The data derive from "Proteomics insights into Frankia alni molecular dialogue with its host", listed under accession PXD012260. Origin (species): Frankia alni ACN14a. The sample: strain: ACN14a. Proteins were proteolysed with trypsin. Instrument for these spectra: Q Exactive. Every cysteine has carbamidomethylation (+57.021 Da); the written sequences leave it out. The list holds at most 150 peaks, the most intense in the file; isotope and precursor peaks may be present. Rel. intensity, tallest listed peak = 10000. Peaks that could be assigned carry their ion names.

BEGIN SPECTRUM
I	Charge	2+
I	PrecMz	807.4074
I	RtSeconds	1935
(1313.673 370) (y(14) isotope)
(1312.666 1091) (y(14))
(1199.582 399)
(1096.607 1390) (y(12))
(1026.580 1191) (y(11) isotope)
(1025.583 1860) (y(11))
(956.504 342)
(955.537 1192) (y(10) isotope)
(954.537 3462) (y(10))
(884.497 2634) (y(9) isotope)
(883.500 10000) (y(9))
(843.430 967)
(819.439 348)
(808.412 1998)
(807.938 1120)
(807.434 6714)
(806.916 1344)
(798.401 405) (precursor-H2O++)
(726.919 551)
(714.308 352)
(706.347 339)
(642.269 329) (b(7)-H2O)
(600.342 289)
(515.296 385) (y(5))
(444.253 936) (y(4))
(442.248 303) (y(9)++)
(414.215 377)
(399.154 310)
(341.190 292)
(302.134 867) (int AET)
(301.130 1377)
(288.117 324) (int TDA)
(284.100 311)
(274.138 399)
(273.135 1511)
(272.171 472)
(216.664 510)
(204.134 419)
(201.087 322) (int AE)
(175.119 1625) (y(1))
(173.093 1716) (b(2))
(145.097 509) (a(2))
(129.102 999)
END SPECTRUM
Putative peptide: TAETDAAAPASLAPTAR (very strong, 99%)
Chemical formula: C67H112N20O26
Calculated monoisotopic mass: 1612.8057 Da
Precursor mass error: -3.4 ppm
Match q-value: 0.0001
Taxon: Frankia alni
Stretches of unproven order: T1-A2, T4-D5, P9-L12, P14-A16